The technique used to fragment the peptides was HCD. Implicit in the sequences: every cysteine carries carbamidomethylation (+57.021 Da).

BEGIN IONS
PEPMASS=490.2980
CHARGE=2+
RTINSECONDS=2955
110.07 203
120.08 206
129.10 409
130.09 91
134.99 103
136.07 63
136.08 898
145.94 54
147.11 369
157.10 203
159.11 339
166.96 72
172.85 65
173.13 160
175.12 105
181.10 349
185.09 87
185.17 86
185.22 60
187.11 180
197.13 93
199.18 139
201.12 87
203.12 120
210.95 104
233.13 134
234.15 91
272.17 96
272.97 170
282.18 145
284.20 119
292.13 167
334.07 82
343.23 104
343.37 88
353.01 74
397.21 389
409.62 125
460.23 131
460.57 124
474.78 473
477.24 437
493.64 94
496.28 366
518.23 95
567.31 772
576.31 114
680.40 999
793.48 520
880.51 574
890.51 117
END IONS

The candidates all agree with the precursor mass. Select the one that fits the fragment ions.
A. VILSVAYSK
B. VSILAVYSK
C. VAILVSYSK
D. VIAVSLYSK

VSILAVYSK, choice B. Compare the matched b and y ions: 5 for A, 9 for B, 5 for C and 5 for D.

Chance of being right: 0.99
Assignments:
mz,ion
129.10,y1-H2O
130.09,y1-NH3
136.08,immonium Y
147.11,y1
159.11,a2
173.13,internal-SI-CO
187.11,b2
201.12,internal-SI
234.15,y2
282.18,b3-H2O
284.20,internal-LAV
397.21,y3
496.28,y4
567.31,y5
680.40,y6
793.48,y7
880.51,y8